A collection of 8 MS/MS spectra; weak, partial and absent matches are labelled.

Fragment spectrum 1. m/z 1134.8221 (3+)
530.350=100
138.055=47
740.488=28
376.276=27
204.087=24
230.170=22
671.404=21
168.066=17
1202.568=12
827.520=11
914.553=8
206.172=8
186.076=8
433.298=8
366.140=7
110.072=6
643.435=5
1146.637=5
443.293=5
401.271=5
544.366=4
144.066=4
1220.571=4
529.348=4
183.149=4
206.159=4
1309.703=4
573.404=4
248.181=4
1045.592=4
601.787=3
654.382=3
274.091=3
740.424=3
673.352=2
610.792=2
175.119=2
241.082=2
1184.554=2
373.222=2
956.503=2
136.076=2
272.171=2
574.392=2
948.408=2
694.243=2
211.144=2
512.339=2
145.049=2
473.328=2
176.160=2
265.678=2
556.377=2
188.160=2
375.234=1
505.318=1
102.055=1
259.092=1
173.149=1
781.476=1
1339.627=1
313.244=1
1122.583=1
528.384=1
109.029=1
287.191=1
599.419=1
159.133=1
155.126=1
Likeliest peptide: no peptide assigned
Observed mass: 3401.444 Da

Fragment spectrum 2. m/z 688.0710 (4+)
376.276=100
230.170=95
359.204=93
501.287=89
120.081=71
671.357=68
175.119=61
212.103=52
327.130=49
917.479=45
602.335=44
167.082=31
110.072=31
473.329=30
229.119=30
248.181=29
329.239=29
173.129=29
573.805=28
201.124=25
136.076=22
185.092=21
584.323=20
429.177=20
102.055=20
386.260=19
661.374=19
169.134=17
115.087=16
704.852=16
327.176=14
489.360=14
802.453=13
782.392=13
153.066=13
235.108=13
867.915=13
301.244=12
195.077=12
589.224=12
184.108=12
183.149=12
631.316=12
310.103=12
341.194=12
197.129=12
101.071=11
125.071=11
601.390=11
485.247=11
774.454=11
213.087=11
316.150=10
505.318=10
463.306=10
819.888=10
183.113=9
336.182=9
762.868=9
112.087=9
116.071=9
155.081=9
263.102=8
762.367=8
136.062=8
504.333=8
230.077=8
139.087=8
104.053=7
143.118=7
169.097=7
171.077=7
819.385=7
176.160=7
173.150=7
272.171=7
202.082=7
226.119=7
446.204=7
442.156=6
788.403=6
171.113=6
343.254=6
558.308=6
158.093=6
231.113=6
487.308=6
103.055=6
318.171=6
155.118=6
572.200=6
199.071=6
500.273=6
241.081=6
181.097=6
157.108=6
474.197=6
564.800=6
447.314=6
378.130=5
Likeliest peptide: (tmt)-VGDTSLDPNDFDFTVTGRGS(ph)PSR
Confidence: 0.90
Protein's organism: Homo sapiens | Observed mass: 2748.255 Da
Labelled peaks:
ion	m/z
y1+	175.12
y3+	359.20
b1+	329.24
b2+	386.26
b3+	501.29
b4+	602.34
b6+	802.45
b7+	917.48
y1-H2O+	157.11
y1-NH3+	158.09
y3-H2O+	341.19
y5-H3PO4+	485.25
y10-H3PO4++	500.27
y11-H3PO4++	573.81
y12-H3PO4++	631.32
y13-H3PO4++	704.85
y14-H3PO4++	762.37
y15-H3PO4++	819.39
y16-H3PO4++	867.92
b4-H2O+	584.32
b5-H2O+	671.36
a1+	301.24
a6+	774.45
SLD internal	316.15
DPN internal	327.13
DFD internal	378.13
DPND internal	442.16
PNDF internal	474.20
PNDFD internal	589.22
immonium R-NH3	112.09
immonium F	120.08
tag ion	230.17
y14-H3PO4++ 13C	762.87
y15-H3PO4++ 13C	819.89

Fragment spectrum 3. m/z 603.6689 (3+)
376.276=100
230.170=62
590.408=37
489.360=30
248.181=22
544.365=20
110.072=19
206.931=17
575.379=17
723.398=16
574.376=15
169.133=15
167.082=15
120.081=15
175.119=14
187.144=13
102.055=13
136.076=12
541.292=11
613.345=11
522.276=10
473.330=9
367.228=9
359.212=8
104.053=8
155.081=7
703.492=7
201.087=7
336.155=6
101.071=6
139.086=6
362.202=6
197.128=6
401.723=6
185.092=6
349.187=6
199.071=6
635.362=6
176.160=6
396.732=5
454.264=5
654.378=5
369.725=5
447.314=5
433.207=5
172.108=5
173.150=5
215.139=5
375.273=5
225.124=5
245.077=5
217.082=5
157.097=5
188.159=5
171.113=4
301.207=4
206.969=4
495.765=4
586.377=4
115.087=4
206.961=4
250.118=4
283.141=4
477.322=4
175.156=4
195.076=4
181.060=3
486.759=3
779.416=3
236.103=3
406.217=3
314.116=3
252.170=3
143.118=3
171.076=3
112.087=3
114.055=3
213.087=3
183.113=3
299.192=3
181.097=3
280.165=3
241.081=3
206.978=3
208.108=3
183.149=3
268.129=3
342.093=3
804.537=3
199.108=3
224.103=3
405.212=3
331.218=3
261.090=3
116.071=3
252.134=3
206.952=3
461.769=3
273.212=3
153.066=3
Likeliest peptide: (tmt)-HSSIS(ph)PSTLTLK(tmt)
Confidence: 0.98
Protein's organism: Homo sapiens | Observed mass: 1807.985 Da
Labelled peaks:
ion	m/z
y1+	376.28
y2+	489.36
y3+	590.41
y4+	703.49
y5+	804.54
b1+	367.23
b2+	454.26
b3+	541.29
b4+	654.38
b5-H3PO4+	723.40
b5-H3PO4++	362.20
immonium H	110.07
tag ion	230.17

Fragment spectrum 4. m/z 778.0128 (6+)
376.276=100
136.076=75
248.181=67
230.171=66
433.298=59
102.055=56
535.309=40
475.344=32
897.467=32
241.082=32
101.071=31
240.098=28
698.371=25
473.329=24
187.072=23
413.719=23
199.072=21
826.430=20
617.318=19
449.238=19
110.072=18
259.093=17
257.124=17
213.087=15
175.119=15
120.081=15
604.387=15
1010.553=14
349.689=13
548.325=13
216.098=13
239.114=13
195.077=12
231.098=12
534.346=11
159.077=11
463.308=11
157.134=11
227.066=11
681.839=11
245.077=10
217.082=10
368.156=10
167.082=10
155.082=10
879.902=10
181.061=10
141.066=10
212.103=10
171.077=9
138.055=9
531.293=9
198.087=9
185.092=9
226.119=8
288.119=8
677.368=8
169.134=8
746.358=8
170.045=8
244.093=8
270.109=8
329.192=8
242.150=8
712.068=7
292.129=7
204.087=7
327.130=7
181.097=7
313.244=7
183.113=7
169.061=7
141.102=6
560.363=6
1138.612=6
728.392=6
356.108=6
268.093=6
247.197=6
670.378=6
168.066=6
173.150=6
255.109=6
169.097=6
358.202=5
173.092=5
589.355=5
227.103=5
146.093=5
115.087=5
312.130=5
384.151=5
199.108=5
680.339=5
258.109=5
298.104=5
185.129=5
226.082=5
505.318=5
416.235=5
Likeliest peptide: unassigned
Observed mass: 4662.033 Da

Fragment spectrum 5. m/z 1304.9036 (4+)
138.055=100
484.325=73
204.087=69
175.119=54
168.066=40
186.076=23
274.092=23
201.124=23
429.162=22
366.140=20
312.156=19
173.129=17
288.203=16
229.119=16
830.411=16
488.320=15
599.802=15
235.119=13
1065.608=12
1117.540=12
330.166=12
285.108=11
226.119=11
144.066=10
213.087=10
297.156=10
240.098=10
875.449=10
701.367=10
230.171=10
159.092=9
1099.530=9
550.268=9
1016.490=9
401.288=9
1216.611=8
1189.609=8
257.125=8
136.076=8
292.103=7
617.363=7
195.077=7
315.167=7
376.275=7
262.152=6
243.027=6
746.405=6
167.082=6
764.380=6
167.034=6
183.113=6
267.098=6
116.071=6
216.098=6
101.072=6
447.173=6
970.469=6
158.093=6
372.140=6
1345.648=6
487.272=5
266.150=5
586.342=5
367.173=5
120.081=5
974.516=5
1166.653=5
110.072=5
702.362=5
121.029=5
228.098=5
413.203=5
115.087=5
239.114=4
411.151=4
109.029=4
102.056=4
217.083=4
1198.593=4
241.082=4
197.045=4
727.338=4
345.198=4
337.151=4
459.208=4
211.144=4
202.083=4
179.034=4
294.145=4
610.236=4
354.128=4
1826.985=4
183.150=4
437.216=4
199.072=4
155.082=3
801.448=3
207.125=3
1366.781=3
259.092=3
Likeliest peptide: unidentified
Observed mass: 5215.585 Da

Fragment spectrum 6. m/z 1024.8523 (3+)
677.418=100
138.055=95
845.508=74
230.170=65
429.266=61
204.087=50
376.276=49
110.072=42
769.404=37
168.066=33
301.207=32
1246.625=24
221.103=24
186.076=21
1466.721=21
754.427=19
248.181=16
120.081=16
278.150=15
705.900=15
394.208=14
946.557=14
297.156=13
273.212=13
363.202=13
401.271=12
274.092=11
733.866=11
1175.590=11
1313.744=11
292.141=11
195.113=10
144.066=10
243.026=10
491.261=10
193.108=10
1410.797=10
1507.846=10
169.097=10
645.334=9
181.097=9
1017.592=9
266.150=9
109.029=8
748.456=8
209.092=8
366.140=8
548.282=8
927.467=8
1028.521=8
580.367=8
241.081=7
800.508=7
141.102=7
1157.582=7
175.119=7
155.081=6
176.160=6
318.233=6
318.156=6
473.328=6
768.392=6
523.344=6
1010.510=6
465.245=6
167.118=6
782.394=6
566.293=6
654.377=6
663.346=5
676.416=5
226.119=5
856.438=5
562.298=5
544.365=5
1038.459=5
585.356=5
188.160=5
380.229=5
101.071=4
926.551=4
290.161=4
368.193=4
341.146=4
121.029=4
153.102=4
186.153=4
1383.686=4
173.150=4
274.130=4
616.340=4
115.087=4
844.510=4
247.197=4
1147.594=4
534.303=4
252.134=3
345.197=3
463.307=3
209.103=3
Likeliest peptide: unidentified
Observed mass: 3071.535 Da

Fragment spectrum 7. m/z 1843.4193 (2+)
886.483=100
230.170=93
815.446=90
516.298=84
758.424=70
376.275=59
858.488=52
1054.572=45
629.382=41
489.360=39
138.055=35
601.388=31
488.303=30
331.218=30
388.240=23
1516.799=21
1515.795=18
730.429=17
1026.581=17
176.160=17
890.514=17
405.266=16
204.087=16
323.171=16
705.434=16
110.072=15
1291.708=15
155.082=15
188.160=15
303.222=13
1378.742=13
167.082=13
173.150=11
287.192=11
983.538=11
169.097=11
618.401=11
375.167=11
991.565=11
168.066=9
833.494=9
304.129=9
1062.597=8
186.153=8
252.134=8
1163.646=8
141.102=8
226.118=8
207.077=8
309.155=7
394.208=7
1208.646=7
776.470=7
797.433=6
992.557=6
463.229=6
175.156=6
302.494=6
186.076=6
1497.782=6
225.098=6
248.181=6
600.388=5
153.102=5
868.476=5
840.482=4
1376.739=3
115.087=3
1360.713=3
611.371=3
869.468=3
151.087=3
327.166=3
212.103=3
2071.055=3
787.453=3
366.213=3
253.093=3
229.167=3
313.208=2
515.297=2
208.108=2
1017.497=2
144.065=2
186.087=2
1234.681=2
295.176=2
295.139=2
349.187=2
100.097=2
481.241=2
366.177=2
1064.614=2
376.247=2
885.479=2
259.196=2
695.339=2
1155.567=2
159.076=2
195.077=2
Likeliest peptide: no confident match
Observed mass: 3684.824 Da

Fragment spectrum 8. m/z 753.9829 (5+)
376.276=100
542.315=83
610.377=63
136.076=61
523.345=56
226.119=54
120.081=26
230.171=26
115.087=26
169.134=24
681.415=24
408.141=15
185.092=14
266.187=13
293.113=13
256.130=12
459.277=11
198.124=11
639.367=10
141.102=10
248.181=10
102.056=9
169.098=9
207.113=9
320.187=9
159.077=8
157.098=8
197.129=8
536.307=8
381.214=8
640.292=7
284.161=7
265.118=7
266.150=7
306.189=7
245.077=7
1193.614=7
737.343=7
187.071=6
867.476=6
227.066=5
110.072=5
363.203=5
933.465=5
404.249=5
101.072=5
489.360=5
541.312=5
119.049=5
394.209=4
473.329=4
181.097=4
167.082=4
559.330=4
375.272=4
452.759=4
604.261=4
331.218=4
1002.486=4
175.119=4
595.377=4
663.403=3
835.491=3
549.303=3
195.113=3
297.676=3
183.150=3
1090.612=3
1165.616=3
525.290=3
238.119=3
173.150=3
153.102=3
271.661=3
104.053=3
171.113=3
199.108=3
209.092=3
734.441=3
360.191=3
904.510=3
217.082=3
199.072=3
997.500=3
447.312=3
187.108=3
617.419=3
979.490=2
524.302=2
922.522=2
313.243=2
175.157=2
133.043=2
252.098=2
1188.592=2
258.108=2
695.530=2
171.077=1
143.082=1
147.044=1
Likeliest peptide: not identified
Observed mass: 3764.878 Da

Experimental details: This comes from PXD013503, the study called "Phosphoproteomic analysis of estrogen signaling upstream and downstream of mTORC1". Sampled organism(s): Homo sapiens. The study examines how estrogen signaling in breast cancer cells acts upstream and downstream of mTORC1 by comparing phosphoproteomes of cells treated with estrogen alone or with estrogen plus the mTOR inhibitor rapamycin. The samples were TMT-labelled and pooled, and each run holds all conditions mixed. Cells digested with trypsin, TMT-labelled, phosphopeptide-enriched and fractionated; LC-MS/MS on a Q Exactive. The mass spectrometer was Q Exactive.